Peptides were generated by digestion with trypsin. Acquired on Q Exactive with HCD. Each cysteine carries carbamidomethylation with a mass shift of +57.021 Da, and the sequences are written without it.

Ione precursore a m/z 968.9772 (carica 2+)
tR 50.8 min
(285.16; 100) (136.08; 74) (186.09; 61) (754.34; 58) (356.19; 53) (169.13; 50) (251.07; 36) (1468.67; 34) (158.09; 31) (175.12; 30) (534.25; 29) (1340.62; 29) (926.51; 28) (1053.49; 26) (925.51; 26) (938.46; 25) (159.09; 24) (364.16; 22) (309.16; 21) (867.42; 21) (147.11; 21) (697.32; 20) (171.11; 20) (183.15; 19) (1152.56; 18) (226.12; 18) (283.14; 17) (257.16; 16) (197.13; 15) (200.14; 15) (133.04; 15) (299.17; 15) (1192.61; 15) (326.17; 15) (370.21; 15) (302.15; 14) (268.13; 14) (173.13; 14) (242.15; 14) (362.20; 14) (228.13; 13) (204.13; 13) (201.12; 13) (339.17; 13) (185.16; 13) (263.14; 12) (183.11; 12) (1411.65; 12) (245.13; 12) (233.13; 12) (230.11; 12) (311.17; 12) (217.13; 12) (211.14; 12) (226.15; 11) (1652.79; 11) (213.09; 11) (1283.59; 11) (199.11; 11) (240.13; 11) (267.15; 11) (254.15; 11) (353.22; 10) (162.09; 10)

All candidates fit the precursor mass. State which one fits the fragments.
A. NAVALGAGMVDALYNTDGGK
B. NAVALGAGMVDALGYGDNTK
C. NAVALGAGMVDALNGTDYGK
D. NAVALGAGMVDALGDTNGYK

B = NAVALGAGMVDALGYGDNTK.

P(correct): 0.99
Fragment matches: 136.08 [immonium Y], 147.11 [y(1)], 158.09 [a(2)], 171.11 [int(AV)], 186.09 [b(2)], 242.15 [int(AVA)], 257.16 [a(3)], 267.15 [b(3)-H2O], 268.13 [b(3)-NH3], 285.16 [b(3)], 299.17 [int(LGAG)], 339.17 [b(4)-NH3], 356.19 [b(4)], 362.20 [y(3)], 534.25 [y(5)], 697.32 [y(6)], 754.34 [y(7)], 867.42 [y(8)], 938.46 [y(9)], 1053.49 [y(10)], 1152.56 [y(11)], 1283.59 [y(12)], 1340.62 [y(13)], 1411.65 [y(14)], 1468.67 [y(15)], 1652.79 [y(17)]